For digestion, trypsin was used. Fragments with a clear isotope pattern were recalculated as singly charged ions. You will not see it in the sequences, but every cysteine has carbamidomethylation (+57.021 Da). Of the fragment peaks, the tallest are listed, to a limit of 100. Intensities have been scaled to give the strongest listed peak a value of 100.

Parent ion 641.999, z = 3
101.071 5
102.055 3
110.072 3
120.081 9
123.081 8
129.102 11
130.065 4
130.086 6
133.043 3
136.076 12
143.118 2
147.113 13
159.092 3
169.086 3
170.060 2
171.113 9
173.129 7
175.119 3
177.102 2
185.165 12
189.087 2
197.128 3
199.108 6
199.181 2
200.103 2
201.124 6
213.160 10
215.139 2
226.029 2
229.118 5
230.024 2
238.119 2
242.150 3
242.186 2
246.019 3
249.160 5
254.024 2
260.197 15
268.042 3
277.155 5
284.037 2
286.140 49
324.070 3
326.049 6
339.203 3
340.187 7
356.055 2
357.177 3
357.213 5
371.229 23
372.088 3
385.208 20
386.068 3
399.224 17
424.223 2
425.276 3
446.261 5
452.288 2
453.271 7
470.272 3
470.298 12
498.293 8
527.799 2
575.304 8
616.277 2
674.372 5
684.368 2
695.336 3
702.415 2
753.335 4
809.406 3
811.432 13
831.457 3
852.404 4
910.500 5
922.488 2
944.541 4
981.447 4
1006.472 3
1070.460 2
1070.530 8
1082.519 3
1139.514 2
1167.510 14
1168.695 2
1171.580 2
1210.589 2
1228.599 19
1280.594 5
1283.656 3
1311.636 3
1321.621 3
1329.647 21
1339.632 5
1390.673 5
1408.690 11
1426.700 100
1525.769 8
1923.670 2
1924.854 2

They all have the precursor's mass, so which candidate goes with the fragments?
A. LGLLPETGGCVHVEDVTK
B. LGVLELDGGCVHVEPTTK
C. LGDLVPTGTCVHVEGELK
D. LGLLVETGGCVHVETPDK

Best fit: C
Match counts for b and y ions: 2 for A, 8 for B, 17 for C and 2 for D.

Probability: 0.99
What each peak is: 147.113 y1, 260.197 y2, 446.261 y4, 575.304 y5, 674.372 y6, 811.432 y7, 910.500 y8, 1070.530 y9, 1171.580 y10, 1228.599 y11, 1329.647 y12, 1426.700 y13, 1525.769 y14, 171.113 b2, 286.140 b3, 399.224 b4, 498.293 b5, 129.102 y1-H2O, 130.086 y1-NH3, 242.186 y2-H2O, 371.229 y3-H2O, 1210.589 y11-H2O, 1311.636 y12-H2O, 1408.690 y13-H2O, 143.118 a2, 470.298 a5, 185.165 internal-LV-CO, 197.128 internal-VP, 199.108 internal-PT, 201.124 internal-DL-CO, 213.160 internal-LV, 229.118 internal-DL, 357.177 internal-PTGT, 385.208 internal-GDLV, 616.277 internal-PTGTCV, 102.055 immonium E, 110.072 immonium H, 133.043 immonium C(cam)